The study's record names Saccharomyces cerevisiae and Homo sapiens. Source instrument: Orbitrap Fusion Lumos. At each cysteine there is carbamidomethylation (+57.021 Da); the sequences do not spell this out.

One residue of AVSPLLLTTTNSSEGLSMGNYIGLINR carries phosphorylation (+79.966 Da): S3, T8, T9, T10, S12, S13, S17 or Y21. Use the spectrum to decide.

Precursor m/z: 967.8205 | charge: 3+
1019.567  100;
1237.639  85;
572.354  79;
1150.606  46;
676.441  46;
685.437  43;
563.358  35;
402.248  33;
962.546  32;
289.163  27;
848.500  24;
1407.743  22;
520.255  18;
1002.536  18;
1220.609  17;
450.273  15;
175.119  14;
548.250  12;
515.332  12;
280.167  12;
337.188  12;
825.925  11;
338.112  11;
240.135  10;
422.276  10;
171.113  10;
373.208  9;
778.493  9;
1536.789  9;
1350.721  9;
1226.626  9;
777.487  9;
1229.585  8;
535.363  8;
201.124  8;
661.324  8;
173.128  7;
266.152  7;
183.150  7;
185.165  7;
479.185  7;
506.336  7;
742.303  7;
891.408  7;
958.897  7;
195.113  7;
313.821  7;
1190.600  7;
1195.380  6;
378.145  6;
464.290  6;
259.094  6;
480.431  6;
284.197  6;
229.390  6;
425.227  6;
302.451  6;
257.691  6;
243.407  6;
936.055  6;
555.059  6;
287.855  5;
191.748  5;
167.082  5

The modified residue is S3: AVS(ph)PLLLTTTNSSEGLSMGNYIGLINR. A fit to b3 at 338.112 and b5 at 548.250 is obtained with S3 and not with T8. Ion(s) b3 at 338.112 and b5 at 548.250: match for S3, no match for T9. It is S3, and not T10, that fits b3 at 338.112 and b5 at 548.250.

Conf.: 0.99
Peak assignments: [(175.12, "y1"), (289.16, "y2"), (402.25, "y3"), (515.33, "y4"), (572.35, "y5"), (685.44, "y6"), (848.50, "y7"), (962.55, "y8"), (1019.57, "y9"), (1150.61, "y10"), (1237.64, "y11"), (1350.72, "y12"), (1407.74, "y13"), (1536.79, "y14"), (171.11, "b2"), (338.11, "b3"), (548.25, "b5"), (1002.54, "y9-NH3"), (1220.61, "y11-NH3"), (240.14, "b3-H3PO4"), (337.19, "b4-H3PO4"), (450.27, "b5-H3PO4"), (563.36, "b6-H3PO4"), (676.44, "b7-H3PO4"), (777.49, "b8-H3PO4"), (520.26, "a5"), (173.13, "int. LS-CO"), (201.12, "int. LS"), (284.20, "int. IGL"), (378.15, "int. S(ph)PL")]